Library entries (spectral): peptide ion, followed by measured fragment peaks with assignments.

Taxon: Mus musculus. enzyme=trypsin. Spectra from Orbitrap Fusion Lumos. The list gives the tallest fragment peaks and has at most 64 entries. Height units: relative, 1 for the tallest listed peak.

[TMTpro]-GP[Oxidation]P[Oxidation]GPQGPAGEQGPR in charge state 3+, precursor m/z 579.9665
110.071 [0.032] 115.086 [0.101] 141.102 [0.034] [int PA-CO] 155.081 [0.054] [int GP] 158.092 [0.021] [y1-NH3+] 169.097 [0.020] [int PA] 175.119 [0.060] [y1+] 198.123 [0.023] [int PQ-CO] 212.139 [0.020] 226.118 [0.160] [int PQ]
230.170 [0.076] 238.145 [0.052] 255.145 [0.062] [y2-NH3+] 266.113 [0.038] 272.171 [0.033] [y2+] 283.140 [0.042] [int GPQ] 285.154 [0.019] 294.669 [0.024] 305.214 [0.083] [whole tag] 312.166 [0.056] [y3-NH3+]
323.224 [0.020] 329.193 [0.059] [y3+] 337.150 [0.027] 361.232 [0.024] 362.235 [0.491] [b1+] 371.214 [0.022] 383.201 [0.022] 388.287 [0.022] 394.171 [0.031] 398.203 [0.032]
440.224 [0.038] [y4-NH3+] 451.319 [0.105] 457.251 [0.139] [y4+] 457.273 [0.046] [b2-H2O+] 475.283 [0.050] [b2+] 509.235 [0.024] [int P[Oxidation]P[Oxidation]GPQ] 538.759 [0.019] [y11-NH3++] 542.324 [0.032] 547.799 [0.022] 562.351 [0.027]
568.280 [0.030] [y5-H2O+] 570.825 [0.024] 586.293 [0.035] [y5+] 588.330 [0.031] [b3+] 617.357 [0.130] [a4+] 636.399 [0.029] 643.315 [0.269] [y6+] 644.350 [0.042] 645.352 [1.000] [b4+] 668.352 [0.030]
714.351 [0.262] [y7+] 794.378 [0.033] [y8-NH3+] 811.404 [0.538] [y8+] 842.468 [0.030] [a6+] 851.399 [0.054] [y9-NH3+] 868.425 [0.540] [y9+] 870.462 [0.051] [b6+] 927.483 [0.092] [b7+] 979.456 [0.199] [y10-NH3+] 996.483 [0.077] [y10+]
1000.618 [0.057] 1002.582 [0.057] 1093.535 [0.023] [y11+] 1150.556 [0.035] [y12+]
Reliability: 90%

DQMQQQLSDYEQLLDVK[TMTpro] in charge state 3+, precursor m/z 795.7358
110.071 [0.145] 120.080 [0.153] 136.075 [0.364] [imm Y] 175.119 [0.158] 197.128 [0.060] 199.180 [0.043] 201.123 [0.045] [int LS] 214.155 [0.057] [int QL-CO] 226.082 [0.045] [b2-H2O+] 227.066 [0.068] [b2-NH3+]
229.118 [0.056] [int LD] 230.170 [0.200] 232.176 [0.038] 239.113 [0.052] 240.097 [0.194] [int EQ-H2O] 242.149 [0.047] [int QL] 244.092 [0.435] [b2+] 251.102 [0.090] 257.124 [0.102] [int QQ] 258.108 [0.070] [int EQ]
260.106 [0.074] [int QM] 293.113 [0.122] [int YE] 305.214 [0.177] [whole tag] 322.187 [0.228] 323.225 [0.084] 353.181 [0.088] 366.129 [0.050] [int SDY] 368.156 [0.106] 375.133 [0.101] [b3+] 388.164 [0.076] [int QMQ]
388.287 [0.084] 393.224 [0.129] 404.282 [0.048] 406.262 [0.051] 418.298 [0.085] 421.171 [0.053] [int YEQ] 427.182 [0.042] 450.316 [0.064] 451.319 [1.000] [y1+] 495.171 [0.050] [int SDYE]
503.191 [0.079] [b4+] 537.302 [0.038] 550.387 [0.522] [y2+] 631.250 [0.116] [b5+] 636.370 [0.038] 664.310 [0.041] 665.414 [0.649] [y3+] 689.413 [0.046] 718.303 [0.044] 736.314 [0.045]
742.281 [0.048] [b6-NH3+] 759.307 [0.130] [b6+] 764.428 [0.066] 778.498 [0.322] [y4+] 811.378 [0.042] 829.441 [0.064] 872.391 [0.119] [b7+] 891.581 [0.069] [y5+] 894.417 [0.054] 912.423 [0.047]
934.532 [0.044] 959.425 [0.038] [b8+] 1047.617 [0.052] 1074.448 [0.039] [b9+]
Reliability: 99%